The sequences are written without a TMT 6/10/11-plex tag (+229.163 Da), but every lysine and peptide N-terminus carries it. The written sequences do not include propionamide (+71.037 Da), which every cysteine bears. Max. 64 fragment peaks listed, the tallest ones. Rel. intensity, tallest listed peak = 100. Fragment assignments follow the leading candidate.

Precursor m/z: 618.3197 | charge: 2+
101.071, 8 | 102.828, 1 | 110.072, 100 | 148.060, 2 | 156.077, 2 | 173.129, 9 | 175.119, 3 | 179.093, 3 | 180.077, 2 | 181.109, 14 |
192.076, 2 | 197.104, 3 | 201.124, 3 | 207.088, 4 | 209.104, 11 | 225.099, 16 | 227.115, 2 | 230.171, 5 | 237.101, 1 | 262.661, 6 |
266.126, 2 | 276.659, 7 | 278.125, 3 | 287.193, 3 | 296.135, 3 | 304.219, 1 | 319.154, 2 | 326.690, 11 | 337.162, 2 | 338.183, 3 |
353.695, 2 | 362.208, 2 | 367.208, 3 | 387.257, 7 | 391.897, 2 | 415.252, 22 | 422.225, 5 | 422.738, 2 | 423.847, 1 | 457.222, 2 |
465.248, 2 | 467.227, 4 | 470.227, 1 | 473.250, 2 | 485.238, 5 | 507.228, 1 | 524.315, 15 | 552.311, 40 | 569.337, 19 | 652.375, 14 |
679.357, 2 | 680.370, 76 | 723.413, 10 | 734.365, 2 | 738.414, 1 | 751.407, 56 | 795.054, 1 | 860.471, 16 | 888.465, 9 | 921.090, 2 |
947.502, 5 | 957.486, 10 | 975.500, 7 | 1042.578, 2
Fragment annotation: 101.071 = imm Q, 110.072 = imm H, 148.060 = y1, 173.129 = internal-SL-CO, 181.109 = internal-AH-CO, 197.104 = internal-HS-CO, 201.124 = internal-SL, 207.088 = internal-HS-H2O, 209.104 = internal-AH, 225.099 = internal-HS, 230.171 = cleaved tag, 266.126 = internal-QH, 278.125 = internal-AHS-H2O, 287.193 = b1, 296.135 = internal-AHS, 337.162 = internal-HQA, 338.183 = internal-HSL, 387.257 = a2, 415.252 = b2, 467.227 = y4-H2O, 485.238 = y4, 524.315 = a3, 552.311 = b3, 652.375 = a4, 680.370 = b4, 723.413 = a5, 751.407 = b5, 860.471 = a6, 888.465 = b6, 947.502 = a7, 957.486 = b7-H2O, 975.500 = b7
Peptide: GQHQAHSLE
Estimated confidence: 0.99
PTMs: only the fixed ones
Elemental formula: C49[13C]4H83N16[15N]O17
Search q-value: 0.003
Species: Mus musculus

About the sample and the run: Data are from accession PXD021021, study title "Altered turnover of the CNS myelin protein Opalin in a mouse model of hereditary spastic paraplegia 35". Sample species: Mus musculus. Digested with trypsin. Instrument for these spectra: LTQ Orbitrap Velos. Fragments with a clear isotope pattern were recalculated as singly charged ions.